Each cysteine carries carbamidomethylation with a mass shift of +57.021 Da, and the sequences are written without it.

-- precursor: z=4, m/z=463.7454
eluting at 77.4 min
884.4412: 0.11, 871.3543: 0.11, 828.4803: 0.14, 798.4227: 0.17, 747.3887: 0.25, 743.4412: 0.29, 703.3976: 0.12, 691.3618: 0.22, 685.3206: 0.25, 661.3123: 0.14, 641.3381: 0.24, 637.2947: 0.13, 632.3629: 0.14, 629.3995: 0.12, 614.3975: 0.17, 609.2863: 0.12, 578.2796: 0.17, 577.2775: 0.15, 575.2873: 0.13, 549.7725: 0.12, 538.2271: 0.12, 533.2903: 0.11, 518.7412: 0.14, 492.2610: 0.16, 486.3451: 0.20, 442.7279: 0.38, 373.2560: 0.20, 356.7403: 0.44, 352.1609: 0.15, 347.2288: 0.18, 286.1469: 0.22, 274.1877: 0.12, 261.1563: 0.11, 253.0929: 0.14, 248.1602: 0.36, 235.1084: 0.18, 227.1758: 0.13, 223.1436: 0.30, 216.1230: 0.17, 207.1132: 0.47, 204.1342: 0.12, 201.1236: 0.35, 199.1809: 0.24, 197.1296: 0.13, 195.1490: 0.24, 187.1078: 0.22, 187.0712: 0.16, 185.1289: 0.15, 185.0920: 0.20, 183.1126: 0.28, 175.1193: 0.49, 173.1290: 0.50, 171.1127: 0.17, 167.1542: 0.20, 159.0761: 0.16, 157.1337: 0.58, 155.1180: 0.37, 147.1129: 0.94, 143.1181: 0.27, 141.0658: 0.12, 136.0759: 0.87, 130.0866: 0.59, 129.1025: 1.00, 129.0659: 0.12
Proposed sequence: AIRDQGIDVHDVADVTK
Confidence in the match: 0.99
Runners-up: -
Backbone bonds with an ion: 11 of 16 | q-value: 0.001 | Measured neutral mass: 1850.952 Da | Order not shown by the fragments: A1-I2, R3-G6, A13-D14
Fragment matches: 129.10 y1-H2O, 147.11 y1, 130.09 y1-NH3, 157.13 a2, 442.73 y8^2, 248.16 y2, 747.39 y7, 641.34 b6, 347.23 y3, 492.26 y9^2, 352.16 int(DVH), 185.13 b2, 632.36 y6, 549.77 y10^2, 533.29 y5, 884.44 y8

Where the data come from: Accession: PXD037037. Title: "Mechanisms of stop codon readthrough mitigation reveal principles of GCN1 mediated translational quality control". Organisms in this study: Caenorhabditis elegans and Homo sapiens. The digestion used trypsin. The instrument in this experiment was Q Exactive HF; ions were fragmented by HCD.